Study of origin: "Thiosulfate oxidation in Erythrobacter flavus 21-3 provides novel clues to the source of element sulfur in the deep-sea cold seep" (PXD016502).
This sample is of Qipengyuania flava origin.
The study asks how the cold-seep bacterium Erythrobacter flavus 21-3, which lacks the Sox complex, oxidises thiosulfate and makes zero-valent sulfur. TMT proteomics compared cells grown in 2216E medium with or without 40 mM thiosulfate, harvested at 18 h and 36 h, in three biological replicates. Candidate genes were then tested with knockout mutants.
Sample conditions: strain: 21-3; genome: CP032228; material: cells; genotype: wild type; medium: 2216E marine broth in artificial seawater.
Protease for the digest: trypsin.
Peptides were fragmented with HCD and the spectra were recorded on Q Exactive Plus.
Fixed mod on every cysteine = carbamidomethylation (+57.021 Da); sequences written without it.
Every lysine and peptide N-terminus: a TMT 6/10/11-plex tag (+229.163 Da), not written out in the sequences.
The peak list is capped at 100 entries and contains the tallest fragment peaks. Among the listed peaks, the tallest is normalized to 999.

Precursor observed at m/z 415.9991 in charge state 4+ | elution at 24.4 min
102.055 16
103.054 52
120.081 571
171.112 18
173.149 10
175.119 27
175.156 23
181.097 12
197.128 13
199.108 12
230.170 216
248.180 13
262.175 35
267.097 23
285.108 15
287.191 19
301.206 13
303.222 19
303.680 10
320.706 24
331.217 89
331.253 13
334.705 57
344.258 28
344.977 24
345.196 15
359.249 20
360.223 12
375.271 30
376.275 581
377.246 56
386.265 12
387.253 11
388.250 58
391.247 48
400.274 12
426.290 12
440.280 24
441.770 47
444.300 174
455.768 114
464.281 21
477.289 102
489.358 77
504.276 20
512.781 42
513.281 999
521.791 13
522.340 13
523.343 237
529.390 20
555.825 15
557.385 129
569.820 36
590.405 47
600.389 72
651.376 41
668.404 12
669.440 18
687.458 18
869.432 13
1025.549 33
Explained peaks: 513.281 is b7++, 376.275 is y1, 120.081 is Imm-F, 523.343 is y2, 230.170 is cleaved tag, 455.768 is b6++, 334.705 is b4++, 391.247 is b5++, 651.376 is b4-NH3, 569.820 is b8++, 262.175 is y2++, 1025.549 is b7, 440.280 is b2-NH3, 359.249 is y1-NH3, 504.276 is b7-H2O++, 102.055 is Imm-E, 668.404 is b4
Candidate peptides:
* RAPNIEDIFK, probability 99%
Theoretical neutral mass: 1659.9714 Da
Mass error: -2.5 ppm
Matched intensity: 67%
Cleavages seen: 6 of 9